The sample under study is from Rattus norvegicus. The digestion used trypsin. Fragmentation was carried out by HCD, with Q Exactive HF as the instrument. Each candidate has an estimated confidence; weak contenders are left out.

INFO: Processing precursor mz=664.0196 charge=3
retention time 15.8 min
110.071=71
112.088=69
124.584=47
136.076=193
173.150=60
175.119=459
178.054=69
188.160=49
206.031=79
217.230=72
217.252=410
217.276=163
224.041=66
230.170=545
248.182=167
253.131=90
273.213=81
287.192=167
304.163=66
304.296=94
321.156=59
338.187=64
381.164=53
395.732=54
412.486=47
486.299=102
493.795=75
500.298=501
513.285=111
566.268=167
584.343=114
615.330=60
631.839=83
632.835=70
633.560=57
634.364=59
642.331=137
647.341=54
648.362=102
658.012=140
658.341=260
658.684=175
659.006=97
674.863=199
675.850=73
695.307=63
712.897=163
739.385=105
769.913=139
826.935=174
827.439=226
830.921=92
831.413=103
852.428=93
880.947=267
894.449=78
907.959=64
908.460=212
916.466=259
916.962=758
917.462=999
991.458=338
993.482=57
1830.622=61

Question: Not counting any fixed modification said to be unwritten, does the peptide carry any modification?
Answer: Yes, a TMT 6/10/11-plex tag on the N-terminus and a TMT 6/10/11-plex tag on K5.

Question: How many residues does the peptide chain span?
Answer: A total of 13 residues.

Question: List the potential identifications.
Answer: {"(+229.16)-GPEEK(+229.16)PAQENNYR": 0.99}

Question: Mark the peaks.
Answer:
m/z 112.088: imm R-NH3
m/z 136.076: imm Y
m/z 175.119: y1
m/z 230.170: whole tag
m/z 287.192: b1
m/z 321.156: y2-NH3
m/z 338.187: y2
m/z 500.298: b5(2+)
m/z 513.285: b3
m/z 566.268: y4
m/z 584.343: b7(2+)
m/z 642.331: b4
m/z 658.012: prec-H2O(3+)
m/z 658.341: prec-NH3(3+)
m/z 674.863: y9(2+)
m/z 695.307: y5
m/z 712.897: b9(2+)
m/z 739.385: y10(2+)
m/z 769.913: b10(2+)
m/z 826.935: b11(2+)
m/z 827.439: b11(2+) isotope
m/z 852.428: y12(2+)
m/z 908.460: b12(2+)
m/z 991.458: y8

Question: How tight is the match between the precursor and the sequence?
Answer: The mass error is +2.4 ppm, as the calculated m/z is 664.0180.

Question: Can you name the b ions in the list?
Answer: b1, b3, b4, b5, b7, b9, b10, b11 and b12.